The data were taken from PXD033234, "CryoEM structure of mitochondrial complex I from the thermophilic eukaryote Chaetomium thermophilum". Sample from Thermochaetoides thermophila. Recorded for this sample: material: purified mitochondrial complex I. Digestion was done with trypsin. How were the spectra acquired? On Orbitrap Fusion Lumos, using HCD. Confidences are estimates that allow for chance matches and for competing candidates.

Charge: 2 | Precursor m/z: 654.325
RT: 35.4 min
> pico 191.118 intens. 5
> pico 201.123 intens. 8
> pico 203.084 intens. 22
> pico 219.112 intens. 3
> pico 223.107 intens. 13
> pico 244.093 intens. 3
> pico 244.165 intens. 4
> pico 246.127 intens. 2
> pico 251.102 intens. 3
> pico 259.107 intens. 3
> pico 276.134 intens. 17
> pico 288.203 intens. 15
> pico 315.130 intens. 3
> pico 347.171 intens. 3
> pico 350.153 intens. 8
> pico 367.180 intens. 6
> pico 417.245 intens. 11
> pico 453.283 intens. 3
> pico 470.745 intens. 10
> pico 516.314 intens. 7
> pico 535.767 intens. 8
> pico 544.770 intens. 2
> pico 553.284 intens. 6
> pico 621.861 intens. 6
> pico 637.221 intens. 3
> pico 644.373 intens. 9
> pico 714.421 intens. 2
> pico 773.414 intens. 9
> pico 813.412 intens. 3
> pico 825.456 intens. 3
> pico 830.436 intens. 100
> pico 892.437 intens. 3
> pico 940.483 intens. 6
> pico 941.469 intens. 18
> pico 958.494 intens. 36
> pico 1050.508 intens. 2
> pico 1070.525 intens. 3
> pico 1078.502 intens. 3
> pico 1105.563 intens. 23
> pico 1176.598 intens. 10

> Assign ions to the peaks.
y2 +LR at 288.203, y3 +E at 417.245, y4 +V at 516.314, y5 +Q at 644.373, y6 +E at 773.414, y7 +G at 830.436, y8 +Q at 958.494, y9 +F at 1105.563, y9(2+) at 553.284, y10 +A at 1176.598, b2 +MA at 203.084, b3 +F at 350.153, y7-NH3 at 813.412, y8-H2O at 940.483, y8-NH3 at 941.469, y8-H2O(2+) at 470.745, y9-NH3(2+) at 544.770, int AF-CO at 191.118, int AF at 219.112, int FQ at 276.134, int QGE at 315.130, int AFQ at 347.171

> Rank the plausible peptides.
MAFQGEQVELR [near certain, 99%]

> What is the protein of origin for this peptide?
Putative metal transporter protein (CTHT_0070510, G0SHM0, Chaetomium thermophilum), residues 276 to 286.

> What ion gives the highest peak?
m/z 830.436 corresponds to y7, i.e. the last 7 residues (GEQVELR), charge 1+.